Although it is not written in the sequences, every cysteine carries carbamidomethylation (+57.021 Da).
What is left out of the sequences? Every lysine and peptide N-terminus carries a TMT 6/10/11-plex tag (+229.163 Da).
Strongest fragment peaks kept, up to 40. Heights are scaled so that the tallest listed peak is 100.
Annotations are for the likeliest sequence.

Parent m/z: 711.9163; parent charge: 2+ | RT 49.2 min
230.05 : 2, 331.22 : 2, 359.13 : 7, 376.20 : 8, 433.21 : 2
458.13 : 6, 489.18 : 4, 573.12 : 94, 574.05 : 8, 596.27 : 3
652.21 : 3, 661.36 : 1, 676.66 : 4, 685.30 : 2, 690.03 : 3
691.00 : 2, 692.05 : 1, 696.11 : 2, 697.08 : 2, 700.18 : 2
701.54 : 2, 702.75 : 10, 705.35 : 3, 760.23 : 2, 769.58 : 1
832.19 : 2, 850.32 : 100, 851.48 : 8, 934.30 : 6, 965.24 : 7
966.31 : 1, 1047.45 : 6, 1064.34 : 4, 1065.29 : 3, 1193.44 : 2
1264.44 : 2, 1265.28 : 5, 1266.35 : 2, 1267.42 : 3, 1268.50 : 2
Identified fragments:
y5 850.32
b3 573.12
precursor-H2O++ 702.75
b3 iso1 574.05
y5 iso1 851.48
y1 376.20
y6 965.24
b2 458.13
b6 934.30
y2 489.18
y7 1064.34
y7 iso1 1065.29
y6 iso1 966.31
Rank 1: EVDPTYIK
ID confidence: 0.99
Other contenders: none
Modified residues: only the fixed ones
Precursor mass error: +0.6 ppm
Matched intensity: 78%
Bond coverage: 5 of 7
Order taken from the database: P4-Y6

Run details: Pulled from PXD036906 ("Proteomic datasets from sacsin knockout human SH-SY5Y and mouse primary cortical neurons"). The specimen is from Mus musculus. The sample was digested using trypsin. These are CID spectra. MS2 resolution: low (0.5 m/z tolerance).